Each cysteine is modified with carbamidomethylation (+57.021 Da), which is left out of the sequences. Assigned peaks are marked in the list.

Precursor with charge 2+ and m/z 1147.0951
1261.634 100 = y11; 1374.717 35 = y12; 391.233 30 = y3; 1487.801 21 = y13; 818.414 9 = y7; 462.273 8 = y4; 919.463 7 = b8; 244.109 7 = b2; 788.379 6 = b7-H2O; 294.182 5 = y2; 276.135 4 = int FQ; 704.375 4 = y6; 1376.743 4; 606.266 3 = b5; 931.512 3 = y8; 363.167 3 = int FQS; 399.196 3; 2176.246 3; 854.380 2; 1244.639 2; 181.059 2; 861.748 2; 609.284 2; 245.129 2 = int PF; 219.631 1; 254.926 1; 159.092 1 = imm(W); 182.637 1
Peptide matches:
1. GWFQSSLLIGCILNNQAPFK (tentative)
2. GWFQSSLLLGCILNNQAPFK (tentative)
The I/L forms fit the peaks equally well.

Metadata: Sample details: organism: Helicobacter pylori. Protease: trypsin.